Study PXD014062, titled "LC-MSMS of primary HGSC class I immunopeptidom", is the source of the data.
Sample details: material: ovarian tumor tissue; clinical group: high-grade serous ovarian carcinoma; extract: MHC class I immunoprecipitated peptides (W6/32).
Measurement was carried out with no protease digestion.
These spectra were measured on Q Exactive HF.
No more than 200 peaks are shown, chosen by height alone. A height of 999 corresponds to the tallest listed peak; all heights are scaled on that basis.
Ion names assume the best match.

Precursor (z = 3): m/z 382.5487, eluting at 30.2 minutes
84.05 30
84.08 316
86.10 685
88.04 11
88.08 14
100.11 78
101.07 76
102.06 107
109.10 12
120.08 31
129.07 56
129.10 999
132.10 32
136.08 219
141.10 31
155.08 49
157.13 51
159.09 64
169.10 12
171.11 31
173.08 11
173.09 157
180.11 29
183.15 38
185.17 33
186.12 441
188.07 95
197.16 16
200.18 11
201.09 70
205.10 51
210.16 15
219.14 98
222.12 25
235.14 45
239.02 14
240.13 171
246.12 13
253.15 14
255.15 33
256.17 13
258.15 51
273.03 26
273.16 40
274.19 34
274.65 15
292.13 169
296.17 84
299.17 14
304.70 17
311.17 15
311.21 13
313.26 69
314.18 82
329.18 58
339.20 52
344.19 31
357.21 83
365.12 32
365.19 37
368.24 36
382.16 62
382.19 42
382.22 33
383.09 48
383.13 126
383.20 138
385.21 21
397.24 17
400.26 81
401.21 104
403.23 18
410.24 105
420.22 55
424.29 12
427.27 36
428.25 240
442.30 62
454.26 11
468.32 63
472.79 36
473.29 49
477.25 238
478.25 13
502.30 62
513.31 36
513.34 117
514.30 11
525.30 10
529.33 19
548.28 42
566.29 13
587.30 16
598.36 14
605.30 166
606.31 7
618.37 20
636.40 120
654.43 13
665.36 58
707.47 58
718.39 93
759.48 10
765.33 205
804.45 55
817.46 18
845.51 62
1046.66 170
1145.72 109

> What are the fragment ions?
m/z 205.10: y1
m/z 292.13: y2
m/z 420.22: y3
m/z 477.25: y4
m/z 548.28: y5
m/z 274.65: y5++
m/z 605.30: y6
m/z 718.39: y7
m/z 817.46: y8
m/z 273.16: y8+++
m/z 201.09: b2
m/z 329.18: b3
m/z 428.25: b4
m/z 598.36: b6
m/z 587.30: y6-H2O
m/z 311.17: b3-H2O
m/z 410.24: b4-H2O
m/z 173.09: a2
m/z 400.26: a4
m/z 299.17: internal-IGAG
m/z 314.18: internal-GAGK
m/z 339.20: internal-EKV-H2O
m/z 344.19: internal-AGKS
m/z 357.21: internal-EKV
m/z 84.05: imm E-H2O
m/z 84.08: imm K-NH3
m/z 86.10: imm L/I
m/z 102.06: imm E
m/z 159.09: imm W
m/z 478.25: y4 isotope
m/z 606.31: y6 isotope

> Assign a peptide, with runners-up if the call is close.
AEKVIGAGKSW
Reliability: almost certain